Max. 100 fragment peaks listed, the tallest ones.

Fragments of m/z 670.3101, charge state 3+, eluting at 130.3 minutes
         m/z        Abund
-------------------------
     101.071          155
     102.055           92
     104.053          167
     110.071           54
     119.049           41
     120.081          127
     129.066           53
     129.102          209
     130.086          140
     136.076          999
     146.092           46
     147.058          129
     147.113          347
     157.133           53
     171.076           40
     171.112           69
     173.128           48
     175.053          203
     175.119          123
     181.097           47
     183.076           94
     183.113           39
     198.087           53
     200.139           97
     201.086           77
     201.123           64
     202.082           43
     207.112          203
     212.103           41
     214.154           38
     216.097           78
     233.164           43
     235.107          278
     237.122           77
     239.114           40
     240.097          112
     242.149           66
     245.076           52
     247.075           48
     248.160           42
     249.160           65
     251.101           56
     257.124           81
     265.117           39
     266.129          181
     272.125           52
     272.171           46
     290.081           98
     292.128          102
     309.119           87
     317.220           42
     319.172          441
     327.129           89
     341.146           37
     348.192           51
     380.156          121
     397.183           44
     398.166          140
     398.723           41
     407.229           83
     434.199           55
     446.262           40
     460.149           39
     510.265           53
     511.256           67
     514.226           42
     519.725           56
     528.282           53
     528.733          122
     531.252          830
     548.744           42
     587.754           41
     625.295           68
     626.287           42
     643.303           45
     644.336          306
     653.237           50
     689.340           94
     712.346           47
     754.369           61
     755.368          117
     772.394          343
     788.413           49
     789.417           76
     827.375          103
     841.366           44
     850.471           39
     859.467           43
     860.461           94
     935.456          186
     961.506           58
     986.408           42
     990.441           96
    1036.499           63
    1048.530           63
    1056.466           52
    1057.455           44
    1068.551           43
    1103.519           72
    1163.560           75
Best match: QQSALDESNTYQLPDGSR
Conf.: confident
Modified residues: none
Precursor error: -2.4 ppm
Share of listed intensity explained: 51%
Precursor neutral mass: 2007.908 Da
Matched peaks:
136.076  imm. Y
531.252  y5
319.172  y3
772.394  y7
644.336  y6
935.456  y8
266.129  y5++
101.071  a1
398.166  b4-NH3
175.119  y1
755.368  y7-NH3
240.097  b2-NH3
292.128  internal-YQ
102.055  imm. E
327.129  b3-NH3
257.124  b2
216.097  internal-QS
237.122  internal-TY-CO
625.295  b6-H2O
511.256  b5-NH3
242.149  internal-QL
1036.499  y9
434.199  y4
198.087  internal-QS-H2O
528.282  b5
510.265  b5-H2O
1056.466  b10-H2O
245.076  internal-DE
643.303  b6
397.183  b4-H2O
841.366  b8-H2O
202.082  internal-SN
514.226  y5-NH3
239.114  b2-H2O
265.117  internal-TY
214.154  internal-QL-CO

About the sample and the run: Sample source (organism): Homo sapiens. The protease here was trypsin. Fragment ions were generated by HCD.